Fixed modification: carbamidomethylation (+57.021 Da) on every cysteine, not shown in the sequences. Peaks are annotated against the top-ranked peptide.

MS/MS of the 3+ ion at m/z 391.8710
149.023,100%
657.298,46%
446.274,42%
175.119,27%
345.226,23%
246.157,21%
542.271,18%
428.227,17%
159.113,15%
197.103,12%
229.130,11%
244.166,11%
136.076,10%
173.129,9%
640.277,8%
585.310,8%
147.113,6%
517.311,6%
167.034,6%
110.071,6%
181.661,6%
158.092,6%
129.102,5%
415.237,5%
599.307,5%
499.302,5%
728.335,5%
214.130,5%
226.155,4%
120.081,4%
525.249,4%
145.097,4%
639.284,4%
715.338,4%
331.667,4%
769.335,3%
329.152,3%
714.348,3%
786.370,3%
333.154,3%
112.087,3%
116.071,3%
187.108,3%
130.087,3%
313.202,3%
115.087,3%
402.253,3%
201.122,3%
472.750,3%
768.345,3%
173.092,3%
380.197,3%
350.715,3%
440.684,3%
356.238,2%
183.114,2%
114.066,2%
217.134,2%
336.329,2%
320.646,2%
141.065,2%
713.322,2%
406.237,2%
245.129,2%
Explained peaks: imm R-NH3 = 112.087 | int(AT-CO) = 145.097 | y1-NH3 = 158.092 | int(AT) = 173.092 | y1 = 175.119 | b2-NH3 = 197.103 | b2 = 214.130 | y2-NH3 = 229.130 | y2 = 246.157 | b3 = 313.202 | b6 2+ = 329.152 | y3 = 345.226 | b4 = 428.227 | y4 = 446.274 | y5-H2O = 499.302 | y5 = 517.311 | b5-NH3 = 525.249 | b5 = 542.271 | b6-H2O = 639.284 | b6-NH3 = 640.277 | b6 = 657.298 | b7 = 728.335
Proposed sequence: GRVDNDATVAR, probability 0.99
Mods: none; Elemental formula: C46H80N18O18; Theoretical neutral mass: 1172.5898 Da; Precursor error: +1.2 ppm; Matched intensity: 50%; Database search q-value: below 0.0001; Source protein: Delta-aminolevulinic acid dehydratase (hemB, P9WMP5); Protein's organism: Mycobacterium tuberculosis; Residues the ladder does not order: G1-R2

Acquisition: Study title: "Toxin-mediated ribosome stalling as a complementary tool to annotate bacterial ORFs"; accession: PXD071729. The biological material was derived from Mycobacterium tuberculosis H37Rv. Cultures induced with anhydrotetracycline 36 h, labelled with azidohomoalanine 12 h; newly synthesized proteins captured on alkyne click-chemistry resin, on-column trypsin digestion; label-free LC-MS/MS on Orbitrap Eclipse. Digestion was done with trypsin. Spectra were acquired on Orbitrap Eclipse.